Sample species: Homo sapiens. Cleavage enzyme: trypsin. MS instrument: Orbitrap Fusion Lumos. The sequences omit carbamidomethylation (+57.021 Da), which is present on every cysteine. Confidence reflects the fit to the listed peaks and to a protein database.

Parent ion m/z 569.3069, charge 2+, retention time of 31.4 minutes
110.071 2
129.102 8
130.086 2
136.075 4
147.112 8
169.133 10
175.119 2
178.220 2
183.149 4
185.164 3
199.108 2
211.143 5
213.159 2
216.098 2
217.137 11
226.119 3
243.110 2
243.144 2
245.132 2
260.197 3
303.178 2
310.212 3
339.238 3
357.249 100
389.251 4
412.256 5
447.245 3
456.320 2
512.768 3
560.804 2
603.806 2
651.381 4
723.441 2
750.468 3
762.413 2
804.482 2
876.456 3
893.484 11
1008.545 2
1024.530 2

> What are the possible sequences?
* LMNQYVNKK, secure

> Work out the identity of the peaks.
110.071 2 none
129.102 8 y1-H2O
130.086 2 y1-NH3
136.075 4 imm. Y
147.112 8 y1
169.133 10 none
175.119 2 none
178.220 2 none
183.149 4 none
185.164 3 none
199.108 2 none
211.143 5 none
213.159 2 none
216.098 2 none
217.137 11 a2
226.119 3 none
243.110 2 none
243.144 2 none
245.132 2 b2
260.197 3 none
303.178 2 none
310.212 3 none
339.238 3 none
357.249 100 none
389.251 4 y3
412.256 5 none
447.245 3 y7(2+)
456.320 2 none
512.768 3 y8(2+)
560.804 2 prec-NH3(2+)
603.806 2 none
651.381 4 y5
723.441 2 none
750.468 3 none
762.413 2 y6-NH3
804.482 2 none
876.456 3 y7-NH3
893.484 11 y7
1008.545 2 none
1024.530 2 y8

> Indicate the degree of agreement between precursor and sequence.
Computed m/z 569.3079, giving -1.7 ppm error.

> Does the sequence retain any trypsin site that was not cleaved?
The number of missed sites is 1: after K8.

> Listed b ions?
b2.

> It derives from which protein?
Ras-related protein Rab-7a (RAB7A, P51149), residues 24 to 32.